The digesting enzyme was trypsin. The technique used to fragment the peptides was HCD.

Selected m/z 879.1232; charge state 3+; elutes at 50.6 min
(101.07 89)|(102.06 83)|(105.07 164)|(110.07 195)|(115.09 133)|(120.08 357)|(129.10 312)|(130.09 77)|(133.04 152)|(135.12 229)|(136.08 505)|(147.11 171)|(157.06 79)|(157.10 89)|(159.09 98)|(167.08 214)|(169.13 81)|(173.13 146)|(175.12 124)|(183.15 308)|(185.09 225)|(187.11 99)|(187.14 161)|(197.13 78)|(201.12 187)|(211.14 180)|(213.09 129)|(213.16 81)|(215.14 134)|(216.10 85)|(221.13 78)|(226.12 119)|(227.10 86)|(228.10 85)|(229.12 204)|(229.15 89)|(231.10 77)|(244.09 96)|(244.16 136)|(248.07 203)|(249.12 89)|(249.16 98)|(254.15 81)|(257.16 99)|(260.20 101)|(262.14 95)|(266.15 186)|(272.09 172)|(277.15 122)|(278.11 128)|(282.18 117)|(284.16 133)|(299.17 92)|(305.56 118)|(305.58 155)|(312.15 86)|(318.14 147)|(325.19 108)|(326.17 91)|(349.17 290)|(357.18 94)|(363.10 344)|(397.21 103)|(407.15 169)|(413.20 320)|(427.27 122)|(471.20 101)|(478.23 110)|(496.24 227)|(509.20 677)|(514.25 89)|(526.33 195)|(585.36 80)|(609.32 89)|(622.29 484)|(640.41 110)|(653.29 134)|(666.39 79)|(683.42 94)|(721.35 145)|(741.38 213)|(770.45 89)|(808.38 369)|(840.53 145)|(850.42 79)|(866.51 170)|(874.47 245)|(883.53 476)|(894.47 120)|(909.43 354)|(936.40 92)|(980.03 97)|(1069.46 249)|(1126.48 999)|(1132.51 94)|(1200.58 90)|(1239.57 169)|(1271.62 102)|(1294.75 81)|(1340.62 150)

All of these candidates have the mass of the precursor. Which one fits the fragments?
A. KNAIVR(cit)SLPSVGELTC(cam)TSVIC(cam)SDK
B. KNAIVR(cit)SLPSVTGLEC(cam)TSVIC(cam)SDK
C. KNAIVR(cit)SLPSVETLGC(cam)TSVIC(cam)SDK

Answer: C (KNAIVR(cit)SLPSVETLGC(cam)TSVIC(cam)SDK). A count of matched b and y ions gives 14 for A, 14 for B and 17 for C.

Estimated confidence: 0.90
Ion assignments: 1126.48 is y10, 509.20 is y4, 622.29 is y5, 883.53 is b8, 808.38 is y7, 909.43 is y8, 363.10 is internal-C(cam)SD, 413.20 is internal-PSVE, 129.10 is y1-H2O, 349.17 is y3, 1069.46 is y9, 526.33 is b5, 266.15 is internal-PSV-H2O, 147.11 is y1, 866.51 is b8-NH3, 1239.57 is y11, 133.04 is imm C(cam), 1340.62 is y12, 721.35 is y6, 284.16 is internal-PSV, 427.27 is b4, 226.12 is b2-NH3, 262.14 is y2, 683.42 is b6, 299.17 is internal-NAI, 770.45 is b7, 514.25 is internal-PSVET, 102.06 is imm E, 666.39 is b6-NH3, 130.09 is y1-NH3